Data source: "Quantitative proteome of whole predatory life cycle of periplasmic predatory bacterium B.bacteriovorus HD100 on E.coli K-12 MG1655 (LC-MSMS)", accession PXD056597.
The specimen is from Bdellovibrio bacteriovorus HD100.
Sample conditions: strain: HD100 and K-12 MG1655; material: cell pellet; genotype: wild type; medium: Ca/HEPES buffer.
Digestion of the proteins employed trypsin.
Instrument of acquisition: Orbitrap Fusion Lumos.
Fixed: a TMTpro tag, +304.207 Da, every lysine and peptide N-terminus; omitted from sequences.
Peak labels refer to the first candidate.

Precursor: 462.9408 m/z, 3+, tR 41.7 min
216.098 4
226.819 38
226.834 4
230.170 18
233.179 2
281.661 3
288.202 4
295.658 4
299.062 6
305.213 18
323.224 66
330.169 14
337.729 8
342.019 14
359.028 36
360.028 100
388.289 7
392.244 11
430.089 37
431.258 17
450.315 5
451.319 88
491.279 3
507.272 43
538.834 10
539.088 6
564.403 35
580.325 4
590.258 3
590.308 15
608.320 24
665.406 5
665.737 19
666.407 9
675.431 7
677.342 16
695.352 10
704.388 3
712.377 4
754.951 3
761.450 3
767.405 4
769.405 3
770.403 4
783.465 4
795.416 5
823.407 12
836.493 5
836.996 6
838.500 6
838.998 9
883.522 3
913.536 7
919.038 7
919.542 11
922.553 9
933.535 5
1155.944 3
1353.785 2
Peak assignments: y(1) at 451.319; y(2) at 564.403; b(1) at 392.244; b(2) at 507.272; b(3) at 608.320; b(4) at 695.352; b(5) at 823.407; y(3)-NH3 at 675.431; b(3)-H2O at 590.308; b(4)-H2O at 677.342; a(3) at 580.325; a(5) at 795.416; intact tag at 305.213
Top hit: SDTSQLK
Estimated confidence: 99%
Explained intensity: 35% | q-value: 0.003 | Observed mass: 1385.801 Da